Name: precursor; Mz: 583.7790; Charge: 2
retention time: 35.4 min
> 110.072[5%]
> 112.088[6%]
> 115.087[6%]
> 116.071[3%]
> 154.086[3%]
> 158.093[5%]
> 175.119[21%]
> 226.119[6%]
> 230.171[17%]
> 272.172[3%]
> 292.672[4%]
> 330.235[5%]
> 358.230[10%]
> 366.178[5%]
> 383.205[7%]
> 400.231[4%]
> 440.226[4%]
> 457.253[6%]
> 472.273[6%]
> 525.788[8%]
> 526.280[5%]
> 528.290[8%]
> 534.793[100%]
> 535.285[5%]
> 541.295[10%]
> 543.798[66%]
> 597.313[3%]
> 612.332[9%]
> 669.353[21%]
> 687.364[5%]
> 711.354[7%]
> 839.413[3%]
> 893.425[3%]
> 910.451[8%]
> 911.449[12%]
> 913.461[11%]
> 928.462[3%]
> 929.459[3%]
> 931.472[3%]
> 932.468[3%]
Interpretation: (tmt)-QNS(ph)AGPQR [very high, 99%]
PTMs: a TMT 6/10/11-plex tag on the N-terminus and phosphorylation on S3; Formula: C41[13C]4H77N15[15N]O18P; Error: -0.8 ppm; Backbone bonds with an ion: 6 of 7; Stretches of unproven order: P6-Q7
Marked peaks: 112.088: immonium R-NH3, 158.093: y(1)-NH3, 175.119: y(1), 226.119: int(PQ), 230.171: intact tag, 330.235: a(1), 358.230: b(1), 383.205: y(3)-NH3, 400.231: y(3), 440.226: y(4)-NH3, 457.253: y(4), 472.273: b(2), 528.290: y(5), 534.793: precursor-H3PO4++, 541.295: b(3)-H3PO4, 597.313: y(6)-H3PO4, 612.332: b(4)-H3PO4, 669.353: b(5)-H3PO4, 711.354: y(7)-H3PO4

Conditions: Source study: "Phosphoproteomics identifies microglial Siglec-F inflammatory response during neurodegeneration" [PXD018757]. Sample origin: Mus musculus. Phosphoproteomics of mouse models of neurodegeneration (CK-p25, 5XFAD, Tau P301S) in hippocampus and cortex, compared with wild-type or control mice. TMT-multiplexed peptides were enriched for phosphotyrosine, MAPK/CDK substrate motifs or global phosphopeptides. Sample conditions: method: TMT labelled, phosphopeptide enrichment, LC-MS/MS. Cleavage enzyme: trypsin. Precursor fragmentation: HCD.